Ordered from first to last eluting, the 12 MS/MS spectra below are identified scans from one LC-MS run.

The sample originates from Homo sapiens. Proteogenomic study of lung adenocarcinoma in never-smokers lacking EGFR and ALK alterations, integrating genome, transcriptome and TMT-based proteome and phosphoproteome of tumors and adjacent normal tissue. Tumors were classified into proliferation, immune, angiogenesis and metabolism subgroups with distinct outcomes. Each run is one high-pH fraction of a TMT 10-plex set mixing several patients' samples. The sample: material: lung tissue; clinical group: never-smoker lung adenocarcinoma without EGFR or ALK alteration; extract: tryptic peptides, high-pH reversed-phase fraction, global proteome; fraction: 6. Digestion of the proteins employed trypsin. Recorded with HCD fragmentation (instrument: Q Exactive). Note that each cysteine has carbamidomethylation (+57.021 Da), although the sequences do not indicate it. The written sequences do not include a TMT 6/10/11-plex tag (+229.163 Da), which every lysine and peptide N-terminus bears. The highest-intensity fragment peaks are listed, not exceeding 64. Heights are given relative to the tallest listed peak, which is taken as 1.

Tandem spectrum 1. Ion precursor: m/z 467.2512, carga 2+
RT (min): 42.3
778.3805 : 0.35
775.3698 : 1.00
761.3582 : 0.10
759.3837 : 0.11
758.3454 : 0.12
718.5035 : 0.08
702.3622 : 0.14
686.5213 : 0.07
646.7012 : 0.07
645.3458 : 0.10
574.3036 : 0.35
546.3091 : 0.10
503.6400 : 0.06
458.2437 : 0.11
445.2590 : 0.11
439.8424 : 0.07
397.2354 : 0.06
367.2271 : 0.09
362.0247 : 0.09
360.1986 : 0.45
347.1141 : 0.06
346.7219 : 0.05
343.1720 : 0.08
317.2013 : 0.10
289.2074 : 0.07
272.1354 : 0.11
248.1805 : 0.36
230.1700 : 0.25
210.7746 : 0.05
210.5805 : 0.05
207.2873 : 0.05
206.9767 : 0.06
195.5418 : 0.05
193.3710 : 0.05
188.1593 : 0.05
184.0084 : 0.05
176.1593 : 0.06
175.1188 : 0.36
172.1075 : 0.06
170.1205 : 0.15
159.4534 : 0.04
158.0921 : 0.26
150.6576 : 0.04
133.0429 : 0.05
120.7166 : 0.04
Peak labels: 158.0921 (y1-NH3) | 175.1188 (y1) | 230.1700 (intact tag) | 272.1354 (y3-NH3) | 289.2074 (a1) | 317.2013 (b1) | 343.1720 (y4-NH3) | 360.1986 (y4) | 445.2590 (b2) | 458.2437 (precursor-H2O 2+) | 546.3091 (a3) | 574.3036 (b3) | 645.3458 (b4) | 702.3622 (b5) | 759.3837 (b6)
Putative peptide: SQEAGGR (strong, 95%)
Modified residues: only the fixed ones | Monoisotopic mass: 932.4878 Da | Intensity explained: 44% | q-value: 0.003 | Neutral mass: 932.488 Da

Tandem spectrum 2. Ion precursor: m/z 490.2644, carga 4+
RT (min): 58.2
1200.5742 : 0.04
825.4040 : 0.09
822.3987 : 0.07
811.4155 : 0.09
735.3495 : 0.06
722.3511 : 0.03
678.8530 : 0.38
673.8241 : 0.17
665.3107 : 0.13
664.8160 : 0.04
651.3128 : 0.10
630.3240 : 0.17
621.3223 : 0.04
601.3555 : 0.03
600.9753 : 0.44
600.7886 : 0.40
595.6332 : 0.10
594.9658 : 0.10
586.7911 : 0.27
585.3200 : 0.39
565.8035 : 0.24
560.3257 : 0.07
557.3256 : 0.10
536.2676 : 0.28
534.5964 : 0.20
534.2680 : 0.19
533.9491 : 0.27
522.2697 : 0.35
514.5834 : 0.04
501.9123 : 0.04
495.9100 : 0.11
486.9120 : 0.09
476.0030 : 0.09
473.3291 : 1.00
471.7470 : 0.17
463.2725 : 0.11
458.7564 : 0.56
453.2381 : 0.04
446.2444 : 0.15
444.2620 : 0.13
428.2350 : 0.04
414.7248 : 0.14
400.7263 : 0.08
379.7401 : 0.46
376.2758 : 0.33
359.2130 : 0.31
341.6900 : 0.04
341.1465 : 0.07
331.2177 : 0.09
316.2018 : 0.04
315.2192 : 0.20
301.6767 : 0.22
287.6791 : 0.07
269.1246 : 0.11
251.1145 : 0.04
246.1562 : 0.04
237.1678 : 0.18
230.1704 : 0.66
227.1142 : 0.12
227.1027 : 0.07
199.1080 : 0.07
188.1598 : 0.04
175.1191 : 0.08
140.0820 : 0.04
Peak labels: 199.1080 (internal PE-CO) | 227.1027 (internal PE) | 230.1704 (intact tag) | 237.1678 (y2 2+) | 301.6767 (b3 2+) | 315.2192 (y3 2+) | 331.2177 (a1) | 341.1465 (internal PEN) | 341.6900 (b4-NH3 2+) | 359.2130 (b1) | 376.2758 (y1) | 379.7401 (y4 2+) | 414.7248 (b5 2+) | 428.2350 (b2-H2O) | 444.2620 (y5 2+) | 446.2444 (b2) | 471.7470 (b6 2+) | 473.3291 (y2) | 495.9100 (b10 3+) | 533.9491 (y11 3+) | 536.2676 (b7 2+) | 565.8035 (y7 2+) | 585.3200 (b3-NH3) | 600.7886 (b8 2+) | 621.3223 (y8-H2O 2+) | 630.3240 (y8 2+) | 665.3107 (b9 2+) | 678.8530 (y9 2+) | 811.4155 (b5-NH3) | 1200.5742 (b8)
Putative peptide: ESRPENEEERPK (very strong, 99%)
Modified residues: only the fixed ones | Monoisotopic mass: 1957.0271 Da | Intensity explained: 63% | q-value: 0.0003 | Neutral mass: 1957.028 Da

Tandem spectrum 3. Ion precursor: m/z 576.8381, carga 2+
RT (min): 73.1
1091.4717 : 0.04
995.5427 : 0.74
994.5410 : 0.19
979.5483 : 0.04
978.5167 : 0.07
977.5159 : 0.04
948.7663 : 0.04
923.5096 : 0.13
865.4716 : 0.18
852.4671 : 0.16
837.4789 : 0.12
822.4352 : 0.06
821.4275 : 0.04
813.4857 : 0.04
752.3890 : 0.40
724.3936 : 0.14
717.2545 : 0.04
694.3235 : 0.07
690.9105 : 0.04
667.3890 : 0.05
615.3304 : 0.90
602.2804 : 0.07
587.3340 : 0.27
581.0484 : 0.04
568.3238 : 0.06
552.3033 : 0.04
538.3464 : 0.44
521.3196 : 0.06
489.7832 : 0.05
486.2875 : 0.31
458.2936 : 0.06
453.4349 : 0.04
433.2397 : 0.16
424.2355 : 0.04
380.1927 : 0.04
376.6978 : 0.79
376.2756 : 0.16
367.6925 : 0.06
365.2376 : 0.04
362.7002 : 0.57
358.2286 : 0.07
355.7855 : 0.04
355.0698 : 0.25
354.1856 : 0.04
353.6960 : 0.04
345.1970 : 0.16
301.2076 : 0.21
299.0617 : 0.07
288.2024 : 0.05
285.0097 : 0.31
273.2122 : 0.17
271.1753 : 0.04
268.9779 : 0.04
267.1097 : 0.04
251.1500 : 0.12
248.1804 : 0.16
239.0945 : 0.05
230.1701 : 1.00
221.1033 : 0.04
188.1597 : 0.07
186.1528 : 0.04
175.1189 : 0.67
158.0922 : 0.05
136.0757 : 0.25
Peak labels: 158.0922 (y1-NH3) | 175.1189 (y1) | 230.1701 (intact tag) | 251.1500 (internal HL) | 267.1097 (internal EH) | 271.1753 (y2-NH3) | 273.2122 (a1) | 288.2024 (y2) | 301.2076 (b1) | 358.2286 (b2) | 367.6925 (b5-H2O 2+) | 376.6978 (b5 2+) | 380.1927 (internal EHL) | 424.2355 (b6-H2O 2+) | 433.2397 (b6 2+) | 458.2936 (a3) | 486.2875 (b3) | 489.7832 (b7 2+) | 521.3196 (y4-NH3) | 538.3464 (y4) | 568.3238 (precursor-NH3 2+) | 587.3340 (a4) | 615.3304 (b4) | 667.3890 (y5) | 724.3936 (a5) | 752.3890 (b5) | 837.4789 (a6) | 852.4671 (y7) | 865.4716 (b6)
Putative peptide: AGQEHLLR (very strong, 99%)
Modified residues: only the fixed ones | Monoisotopic mass: 1151.6614 Da | Intensity explained: 62% | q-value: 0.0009 | Neutral mass: 1151.662 Da

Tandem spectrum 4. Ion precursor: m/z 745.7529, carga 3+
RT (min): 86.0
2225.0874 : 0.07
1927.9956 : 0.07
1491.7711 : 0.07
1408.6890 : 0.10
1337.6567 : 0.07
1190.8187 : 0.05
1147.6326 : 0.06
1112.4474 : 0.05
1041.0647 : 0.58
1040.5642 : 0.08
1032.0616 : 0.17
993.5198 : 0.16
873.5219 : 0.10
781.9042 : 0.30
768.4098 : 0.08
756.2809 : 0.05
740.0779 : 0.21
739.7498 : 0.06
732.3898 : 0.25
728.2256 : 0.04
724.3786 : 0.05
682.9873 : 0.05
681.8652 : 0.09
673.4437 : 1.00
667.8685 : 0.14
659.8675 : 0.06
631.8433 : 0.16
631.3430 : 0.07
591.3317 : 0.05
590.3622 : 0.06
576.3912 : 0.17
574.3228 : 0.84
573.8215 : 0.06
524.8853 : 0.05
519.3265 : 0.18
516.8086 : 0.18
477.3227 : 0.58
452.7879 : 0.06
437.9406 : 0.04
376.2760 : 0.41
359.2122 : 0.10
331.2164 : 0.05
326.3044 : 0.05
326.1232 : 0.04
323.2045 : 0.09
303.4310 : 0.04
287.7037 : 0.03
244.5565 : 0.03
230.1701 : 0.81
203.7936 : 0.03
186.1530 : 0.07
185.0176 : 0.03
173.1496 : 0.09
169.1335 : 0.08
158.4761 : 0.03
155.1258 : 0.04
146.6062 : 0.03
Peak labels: 230.1701 (intact tag) | 331.2164 (a1) | 359.2122 (b1) | 376.2760 (y1) | 477.3227 (y2) | 516.8086 (b5 2+) | 574.3228 (b6 2+) | 576.3912 (y3) | 631.3430 (b7 2+) | 673.4437 (y4) | 681.8652 (b8 2+) | 739.7498 (precursor-H2O 3+) | 740.0779 (precursor-NH3 3+) | 781.9042 (b10 2+) | 873.5219 (y6) | 1147.6326 (b6) | 1491.7711 (b9)
Putative peptide: ETNKTDNTEAPVTK (very strong, 99%)
Modified residues: only the fixed ones | Monoisotopic mass: 2234.2363 Da | Intensity explained: 60% | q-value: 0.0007 | Neutral mass: 2234.237 Da

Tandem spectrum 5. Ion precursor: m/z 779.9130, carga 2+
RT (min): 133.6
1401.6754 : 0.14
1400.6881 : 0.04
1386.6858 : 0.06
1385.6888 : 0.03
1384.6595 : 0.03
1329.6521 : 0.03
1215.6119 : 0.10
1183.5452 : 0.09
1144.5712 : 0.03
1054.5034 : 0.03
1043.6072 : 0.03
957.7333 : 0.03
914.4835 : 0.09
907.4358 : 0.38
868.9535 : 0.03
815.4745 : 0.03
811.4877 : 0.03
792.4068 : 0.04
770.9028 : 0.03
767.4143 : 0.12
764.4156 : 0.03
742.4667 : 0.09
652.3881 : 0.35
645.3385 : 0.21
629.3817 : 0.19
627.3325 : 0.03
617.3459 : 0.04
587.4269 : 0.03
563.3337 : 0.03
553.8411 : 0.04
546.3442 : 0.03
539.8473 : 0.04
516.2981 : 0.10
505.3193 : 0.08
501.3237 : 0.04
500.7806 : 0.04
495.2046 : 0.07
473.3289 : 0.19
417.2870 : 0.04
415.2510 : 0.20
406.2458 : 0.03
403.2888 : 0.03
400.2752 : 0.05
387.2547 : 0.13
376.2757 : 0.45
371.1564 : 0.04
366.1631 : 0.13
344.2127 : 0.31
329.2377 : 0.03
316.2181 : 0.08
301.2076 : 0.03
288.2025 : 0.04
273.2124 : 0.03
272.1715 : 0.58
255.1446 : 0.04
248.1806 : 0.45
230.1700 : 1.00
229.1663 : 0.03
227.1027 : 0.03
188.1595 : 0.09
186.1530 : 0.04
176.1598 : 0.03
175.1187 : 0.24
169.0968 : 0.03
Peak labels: 230.1700 (intact tag) | 316.2181 (a1) | 344.2127 (b1) | 376.2757 (y1) | 387.2547 (a2) | 415.2510 (b2) | 505.3193 (y2) | 516.2981 (b3) | 617.3459 (a4) | 627.3325 (b4-H2O) | 645.3385 (b4) | 652.3881 (y3) | 764.4156 (a5) | 767.4143 (y4) | 770.9028 (precursor-H2O 2+) | 792.4068 (b5) | 907.4358 (b6) | 914.4835 (y5) | 1054.5034 (b7) | 1144.5712 (y7) | 1183.5452 (b8) | 1215.6119 (y8)
Putative peptide: NATEFDFEK (very strong, 99%)
Modified residues: only the fixed ones | Monoisotopic mass: 1557.8081 Da | Intensity explained: 55% | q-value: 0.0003 | Neutral mass: 1557.811 Da

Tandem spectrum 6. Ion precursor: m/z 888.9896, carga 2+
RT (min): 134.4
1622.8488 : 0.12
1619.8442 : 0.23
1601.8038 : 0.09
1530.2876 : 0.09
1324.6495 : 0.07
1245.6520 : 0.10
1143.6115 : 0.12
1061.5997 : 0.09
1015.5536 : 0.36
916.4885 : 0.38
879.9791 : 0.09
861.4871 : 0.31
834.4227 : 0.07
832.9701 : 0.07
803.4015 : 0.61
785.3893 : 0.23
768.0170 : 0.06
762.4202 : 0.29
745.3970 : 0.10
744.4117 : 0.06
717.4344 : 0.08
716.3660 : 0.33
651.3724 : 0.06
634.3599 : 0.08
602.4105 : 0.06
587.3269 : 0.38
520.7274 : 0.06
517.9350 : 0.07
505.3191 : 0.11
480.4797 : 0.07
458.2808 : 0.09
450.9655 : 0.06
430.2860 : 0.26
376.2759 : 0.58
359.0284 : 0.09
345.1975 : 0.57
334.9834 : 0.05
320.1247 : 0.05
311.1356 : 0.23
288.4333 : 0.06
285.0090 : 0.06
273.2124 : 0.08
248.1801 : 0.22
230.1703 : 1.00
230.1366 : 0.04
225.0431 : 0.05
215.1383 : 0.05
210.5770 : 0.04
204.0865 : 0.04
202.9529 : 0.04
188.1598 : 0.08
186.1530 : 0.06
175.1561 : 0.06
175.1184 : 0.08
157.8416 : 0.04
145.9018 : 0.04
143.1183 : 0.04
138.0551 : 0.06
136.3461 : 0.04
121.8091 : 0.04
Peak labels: 230.1703 (intact tag) | 345.1975 (b1) | 376.2759 (y1) | 430.2860 (a2) | 458.2808 (b2) | 505.3191 (y2) | 587.3269 (b3) | 634.3599 (y3) | 716.3660 (b4) | 744.4117 (y4-H2O) | 745.3970 (y4-NH3) | 762.4202 (y4) | 785.3893 (b5-H2O) | 803.4015 (b5) | 861.4871 (y5) | 879.9791 (precursor-H2O 2+) | 916.4885 (b6) | 1015.5536 (b7) | 1061.5997 (y7) | 1143.6115 (b8)
Putative peptide: DLEESIVQEEK (strong, 90%)
Modified residues: only the fixed ones | Monoisotopic mass: 1775.9559 Da | Intensity explained: 67% | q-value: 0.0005 | Neutral mass: 1775.965 Da

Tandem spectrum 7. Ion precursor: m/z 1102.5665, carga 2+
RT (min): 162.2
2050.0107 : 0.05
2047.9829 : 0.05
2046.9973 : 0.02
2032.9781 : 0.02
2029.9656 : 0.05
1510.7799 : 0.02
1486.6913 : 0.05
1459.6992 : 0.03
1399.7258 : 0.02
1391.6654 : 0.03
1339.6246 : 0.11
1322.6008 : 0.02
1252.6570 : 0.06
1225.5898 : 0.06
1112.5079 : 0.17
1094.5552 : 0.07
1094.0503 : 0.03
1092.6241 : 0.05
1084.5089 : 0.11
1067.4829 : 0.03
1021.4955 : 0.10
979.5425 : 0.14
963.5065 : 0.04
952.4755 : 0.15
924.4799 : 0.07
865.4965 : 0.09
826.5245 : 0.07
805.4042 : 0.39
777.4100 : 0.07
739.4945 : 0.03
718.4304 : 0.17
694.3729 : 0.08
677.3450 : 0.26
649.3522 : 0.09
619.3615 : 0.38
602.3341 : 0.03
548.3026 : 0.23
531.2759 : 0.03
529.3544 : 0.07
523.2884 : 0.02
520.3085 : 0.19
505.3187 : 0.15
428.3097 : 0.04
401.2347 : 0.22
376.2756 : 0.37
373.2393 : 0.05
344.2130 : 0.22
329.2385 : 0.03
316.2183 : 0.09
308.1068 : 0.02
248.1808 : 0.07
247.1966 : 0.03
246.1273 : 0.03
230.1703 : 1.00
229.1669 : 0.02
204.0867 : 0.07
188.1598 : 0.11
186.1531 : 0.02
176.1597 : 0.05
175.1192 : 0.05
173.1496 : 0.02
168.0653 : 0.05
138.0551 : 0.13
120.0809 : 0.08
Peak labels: 120.0809 (imm(F)) | 230.1703 (intact tag) | 308.1068 (internal FC) | 316.2183 (a1) | 344.2130 (b1) | 373.2393 (a2) | 376.2756 (y1) | 401.2347 (b2) | 505.3187 (y2) | 520.3085 (a3) | 531.2759 (b3-NH3) | 548.3026 (b3) | 602.3341 (y3-NH3) | 619.3615 (y3) | 649.3522 (a4) | 677.3450 (b4) | 718.4304 (y4) | 777.4100 (a5) | 805.4042 (b5) | 865.4965 (y5) | 924.4799 (a6) | 952.4755 (b6) | 979.5425 (y6) | 1084.5089 (a7) | 1092.6241 (y7) | 1094.0503 (precursor-NH3 2+) | 1094.5552 (precursor-NH3 2+ iso1) | 1112.5079 (b7) | 1225.5898 (b8) | 1252.6570 (y8) | 1322.6008 (b9-NH3) | 1339.6246 (b9) | 1399.7258 (y9) | 1486.6913 (b10)
Putative peptide: NGFEQFCINFVNEK (very strong, 99%)
Modified residues: only the fixed ones | Monoisotopic mass: 2203.1138 Da | Intensity explained: 78% | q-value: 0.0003 | Neutral mass: 2203.118 Da

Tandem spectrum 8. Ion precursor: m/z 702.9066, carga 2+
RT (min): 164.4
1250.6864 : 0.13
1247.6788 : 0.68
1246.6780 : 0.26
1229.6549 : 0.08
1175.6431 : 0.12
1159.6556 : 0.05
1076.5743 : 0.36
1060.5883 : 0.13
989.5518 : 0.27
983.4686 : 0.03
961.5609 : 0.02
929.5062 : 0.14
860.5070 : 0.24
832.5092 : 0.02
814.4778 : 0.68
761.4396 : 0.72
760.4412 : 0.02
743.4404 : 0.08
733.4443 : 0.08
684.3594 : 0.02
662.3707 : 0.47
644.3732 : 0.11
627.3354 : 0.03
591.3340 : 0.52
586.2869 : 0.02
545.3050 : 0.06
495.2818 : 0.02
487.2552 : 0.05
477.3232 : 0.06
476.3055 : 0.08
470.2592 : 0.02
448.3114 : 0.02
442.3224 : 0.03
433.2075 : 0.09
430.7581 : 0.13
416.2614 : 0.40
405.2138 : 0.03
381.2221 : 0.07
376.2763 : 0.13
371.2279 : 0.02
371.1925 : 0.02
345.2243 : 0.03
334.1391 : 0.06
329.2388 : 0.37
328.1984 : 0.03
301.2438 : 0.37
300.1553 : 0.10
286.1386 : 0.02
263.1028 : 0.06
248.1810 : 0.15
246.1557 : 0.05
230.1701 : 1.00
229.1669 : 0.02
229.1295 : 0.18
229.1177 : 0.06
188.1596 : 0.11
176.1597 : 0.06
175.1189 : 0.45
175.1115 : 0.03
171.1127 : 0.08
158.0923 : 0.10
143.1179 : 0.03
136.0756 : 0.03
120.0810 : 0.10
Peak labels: 120.0810 (imm(F)) | 143.1179 (internal AV-CO) | 158.0923 (y1-NH3) | 171.1127 (internal AV) | 175.1189 (y1) | 229.1177 (internal VE) | 229.1295 (y2-NH3) | 230.1701 (intact tag) | 246.1557 (y2) | 263.1028 (internal FD) | 286.1386 (internal DAV) | 300.1553 (internal VEA) | 301.2438 (a1) | 328.1984 (y3-NH3) | 329.2388 (b1) | 334.1391 (internal FDA) | 345.2243 (y3) | 371.1925 (internal EAVA) | 416.2614 (y4) | 433.2075 (internal FDAV) | 448.3114 (a2) | 476.3055 (b2) | 545.3050 (y5) | 591.3340 (b3) | 644.3732 (y6) | 662.3707 (b4) | 733.4443 (a5) | 743.4404 (y7) | 761.4396 (b5) | 814.4778 (y8) | 832.5092 (a6) | 860.5070 (b6) | 929.5062 (y9) | 961.5609 (a7) | 989.5518 (b7) | 1060.5883 (b8) | 1076.5743 (y10) | 1159.6556 (b9)
Putative peptide: VFDAVVEAVAR (very strong, 99%)
Modified residues: only the fixed ones | Monoisotopic mass: 1403.7976 Da | Intensity explained: 77% | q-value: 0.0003 | Neutral mass: 1403.799 Da

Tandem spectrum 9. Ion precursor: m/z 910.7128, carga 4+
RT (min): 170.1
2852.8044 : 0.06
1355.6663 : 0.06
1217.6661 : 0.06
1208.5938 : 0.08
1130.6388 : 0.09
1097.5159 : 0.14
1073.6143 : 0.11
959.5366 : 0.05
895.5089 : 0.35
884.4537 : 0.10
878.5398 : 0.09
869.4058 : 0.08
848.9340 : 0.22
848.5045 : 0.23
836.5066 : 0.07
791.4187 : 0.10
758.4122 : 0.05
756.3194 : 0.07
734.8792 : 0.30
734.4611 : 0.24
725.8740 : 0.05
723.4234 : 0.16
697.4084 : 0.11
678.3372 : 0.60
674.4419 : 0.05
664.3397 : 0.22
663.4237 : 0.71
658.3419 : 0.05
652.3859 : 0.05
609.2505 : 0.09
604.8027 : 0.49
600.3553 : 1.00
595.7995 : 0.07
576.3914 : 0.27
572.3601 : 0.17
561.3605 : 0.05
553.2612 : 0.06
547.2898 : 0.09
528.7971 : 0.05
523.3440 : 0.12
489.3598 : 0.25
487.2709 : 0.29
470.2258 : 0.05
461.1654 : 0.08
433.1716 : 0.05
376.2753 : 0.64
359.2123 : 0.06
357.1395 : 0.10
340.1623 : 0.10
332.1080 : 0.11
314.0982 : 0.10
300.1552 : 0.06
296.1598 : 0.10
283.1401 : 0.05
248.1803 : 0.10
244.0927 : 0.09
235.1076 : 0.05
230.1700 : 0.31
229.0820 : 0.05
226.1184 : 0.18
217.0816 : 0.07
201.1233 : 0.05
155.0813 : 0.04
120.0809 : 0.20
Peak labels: 120.0809 (imm(F)) | 155.0813 (internal GP) | 201.1233 (internal LS) | 217.0816 (internal SE) | 226.1184 (internal PQ) | 230.1700 (intact tag) | 235.1076 (internal FS) | 283.1401 (internal GPQ) | 300.1552 (internal LDA) | 314.0982 (internal SED-H2O) | 332.1080 (internal SED) | 340.1623 (internal PQN) | 359.2123 (b1) | 376.2753 (y1) | 487.2709 (b2) | 489.3598 (y2) | 528.7971 (y8-NH3 2+) | 572.3601 (a3) | 576.3914 (y3) | 600.3553 (b3) | 663.4237 (y4) | 697.4084 (b4) | 734.4611 (y5) | 848.5045 (y6) | 959.5366 (y7-NH3) | 1073.6143 (y8) | 1130.6388 (y9) | 1208.5938 (b9-CH4SO) | 1217.6661 (y10) | 1355.6663 (b10-CH4SO)
Putative peptide: EQLPPM[Oxidation]SEDFLLDALSEDFSGPQNASSLK (strong, 90%)
Modified residues: oxidation on M6 | Monoisotopic mass: 3638.8068 Da | Intensity explained: 57% | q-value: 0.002 | Neutral mass: 3638.822 Da

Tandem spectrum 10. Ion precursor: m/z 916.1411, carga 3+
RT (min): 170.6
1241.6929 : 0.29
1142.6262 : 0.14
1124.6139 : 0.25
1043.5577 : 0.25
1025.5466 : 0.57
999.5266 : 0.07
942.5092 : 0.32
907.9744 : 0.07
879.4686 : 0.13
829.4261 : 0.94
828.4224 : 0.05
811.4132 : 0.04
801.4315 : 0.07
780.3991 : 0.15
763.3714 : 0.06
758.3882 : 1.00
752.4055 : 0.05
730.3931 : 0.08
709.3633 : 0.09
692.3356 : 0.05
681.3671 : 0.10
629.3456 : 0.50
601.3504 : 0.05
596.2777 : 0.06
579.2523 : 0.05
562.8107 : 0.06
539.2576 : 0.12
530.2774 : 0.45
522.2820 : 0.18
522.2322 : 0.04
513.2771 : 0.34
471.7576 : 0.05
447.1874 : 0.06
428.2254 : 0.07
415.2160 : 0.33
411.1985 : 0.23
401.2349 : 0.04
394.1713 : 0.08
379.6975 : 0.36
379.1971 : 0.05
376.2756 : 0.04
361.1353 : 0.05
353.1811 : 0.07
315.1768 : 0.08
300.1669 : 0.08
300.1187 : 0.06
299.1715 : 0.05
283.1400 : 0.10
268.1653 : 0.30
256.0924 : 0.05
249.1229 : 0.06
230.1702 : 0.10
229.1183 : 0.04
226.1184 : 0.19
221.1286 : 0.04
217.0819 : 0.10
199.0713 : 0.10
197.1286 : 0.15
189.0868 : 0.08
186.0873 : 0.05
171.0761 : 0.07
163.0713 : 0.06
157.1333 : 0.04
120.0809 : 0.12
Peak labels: 120.0809 (imm(F)) | 163.0713 (y2) | 171.0761 (internal TS-H2O) | 186.0873 (internal QG) | 189.0868 (internal TS) | 197.1286 (internal VP) | 199.0713 (internal SE-H2O) | 217.0819 (internal SE) | 221.1286 (internal FT-CO) | 226.1184 (internal PQ) | 229.1183 (internal EV) | 230.1702 (intact tag) | 249.1229 (internal FT) | 283.1400 (internal PQG) | 299.1715 (internal QGL) | 361.1353 (y4-H2O) | 401.2349 (b3) | 411.1985 (internal PQGQ) | 415.2160 (internal EALT) | 530.2774 (b4) | 539.2576 (internal PQGQQ) | 596.2777 (internal PQGQQG) | 601.3504 (a5) | 629.3456 (b5) | 730.3931 (a6) | 758.3882 (b6) | 801.4315 (a7) | 811.4132 (b7-H2O) | 829.4261 (b7) | 942.5092 (b8) | 1025.5466 (b9-H2O) | 1043.5577 (b9) | 1124.6139 (b10-H2O) | 1142.6262 (b10) | 1241.6929 (b11)
Putative peptide: GGGEVEALTVVPQGQQGLAVFTSESG (strong, 90%)
Modified residues: only the fixed ones | Monoisotopic mass: 2745.4024 Da | Intensity explained: 71% | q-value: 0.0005 | Neutral mass: 2745.401 Da

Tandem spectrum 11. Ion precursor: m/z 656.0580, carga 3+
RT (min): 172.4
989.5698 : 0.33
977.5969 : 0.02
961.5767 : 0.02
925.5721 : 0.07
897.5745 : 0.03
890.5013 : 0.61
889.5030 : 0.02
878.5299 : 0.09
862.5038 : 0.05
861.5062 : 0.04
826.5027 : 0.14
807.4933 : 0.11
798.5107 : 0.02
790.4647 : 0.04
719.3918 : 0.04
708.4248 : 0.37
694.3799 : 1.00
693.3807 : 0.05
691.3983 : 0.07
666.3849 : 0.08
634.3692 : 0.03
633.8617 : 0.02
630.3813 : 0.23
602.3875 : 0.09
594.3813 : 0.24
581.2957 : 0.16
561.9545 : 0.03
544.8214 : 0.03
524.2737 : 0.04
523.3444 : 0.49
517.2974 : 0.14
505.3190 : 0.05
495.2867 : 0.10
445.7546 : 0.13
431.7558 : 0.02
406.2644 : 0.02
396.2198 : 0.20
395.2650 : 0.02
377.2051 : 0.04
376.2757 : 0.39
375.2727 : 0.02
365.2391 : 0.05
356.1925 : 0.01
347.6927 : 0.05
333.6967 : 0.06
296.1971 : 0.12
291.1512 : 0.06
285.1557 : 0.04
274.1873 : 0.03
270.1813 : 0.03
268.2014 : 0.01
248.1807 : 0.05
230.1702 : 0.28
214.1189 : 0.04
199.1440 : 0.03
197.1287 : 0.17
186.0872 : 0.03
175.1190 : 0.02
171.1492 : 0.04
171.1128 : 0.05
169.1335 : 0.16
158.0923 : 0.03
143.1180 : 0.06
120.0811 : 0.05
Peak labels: 120.0811 (imm(F)) | 143.1180 (internal GI-CO) | 158.0923 (internal NA-CO) | 169.1335 (internal PV-CO) | 171.1128 (internal GI) | 171.1492 (internal VV-CO) | 186.0872 (internal NA) | 197.1287 (internal PV) | 199.1440 (internal VV) | 214.1189 (internal VN) | 230.1702 (intact tag) | 270.1813 (internal VVA) | 285.1557 (internal AVN) | 296.1971 (internal PVV) | 356.1925 (internal AVNA) | 376.2757 (y1) | 377.2051 (b1) | 395.2650 (internal PVVV) | 517.2974 (b3-CH4SO) | 523.3444 (y2) | 524.2737 (b2) | 581.2957 (b3) | 594.3813 (y3) | 630.3813 (b4-CH4SO) | 666.3849 (a4) | 691.3983 (y4-NH3) | 694.3799 (b4) | 708.4248 (y4) | 790.4647 (y5-NH3) | 807.4933 (y5) | 826.5027 (b6-CH4SO) | 861.5062 (y6-NH3) | 862.5038 (a6) | 878.5299 (y6) | 890.5013 (b6) | 925.5721 (b7-CH4SO) | 961.5767 (a7) | 977.5969 (y7) | 989.5698 (b7)
Putative peptide: M[Oxidation]FGIPVVVAVNAFK (very strong, 99%)
Modified residues: oxidation on M1 | Monoisotopic mass: 1965.1527 Da | Intensity explained: 83% | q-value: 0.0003 | Neutral mass: 1965.152 Da

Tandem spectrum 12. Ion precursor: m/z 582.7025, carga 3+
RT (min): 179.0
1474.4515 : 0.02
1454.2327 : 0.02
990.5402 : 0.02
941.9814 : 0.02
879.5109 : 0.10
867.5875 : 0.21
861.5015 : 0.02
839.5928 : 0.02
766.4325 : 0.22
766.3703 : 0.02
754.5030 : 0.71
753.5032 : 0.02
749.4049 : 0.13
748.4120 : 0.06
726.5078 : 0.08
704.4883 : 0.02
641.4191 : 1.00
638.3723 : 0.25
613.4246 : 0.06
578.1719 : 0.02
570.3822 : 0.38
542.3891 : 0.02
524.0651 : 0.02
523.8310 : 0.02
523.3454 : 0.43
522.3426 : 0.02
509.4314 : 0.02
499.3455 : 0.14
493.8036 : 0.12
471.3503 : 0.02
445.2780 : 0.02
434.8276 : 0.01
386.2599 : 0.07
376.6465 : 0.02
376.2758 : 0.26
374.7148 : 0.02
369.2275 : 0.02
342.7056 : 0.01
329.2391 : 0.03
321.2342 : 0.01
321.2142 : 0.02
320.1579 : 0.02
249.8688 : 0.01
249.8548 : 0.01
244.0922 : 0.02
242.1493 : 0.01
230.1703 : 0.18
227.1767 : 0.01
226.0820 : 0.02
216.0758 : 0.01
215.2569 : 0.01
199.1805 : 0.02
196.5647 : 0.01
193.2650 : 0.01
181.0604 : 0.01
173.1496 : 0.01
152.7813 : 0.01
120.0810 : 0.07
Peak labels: 120.0810 (imm(F)) | 199.1805 (internal LI-CO) | 227.1767 (internal LI) | 230.1703 (intact tag) | 242.1493 (internal IQ) | 244.0922 (internal QD) | 329.2391 (b1) | 374.7148 (y4-H2O 2+) | 376.2758 (y1) | 386.2599 (b2) | 471.3503 (a3) | 499.3455 (b3) | 523.3454 (y2) | 542.3891 (a4) | 570.3822 (b4) | 613.4246 (a5) | 638.3723 (y3) | 641.4191 (b5) | 726.5078 (a6) | 749.4049 (y4-NH3) | 754.5030 (b6) | 766.4325 (y4) | 839.5928 (a7) | 861.5015 (y5-H2O) | 867.5875 (b7) | 879.5109 (y5)
Putative peptide: VGLAALIIQDFK (very strong, 99%)
Modified residues: only the fixed ones | Monoisotopic mass: 1745.0857 Da | Intensity explained: 87% | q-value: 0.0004 | Neutral mass: 1745.086 Da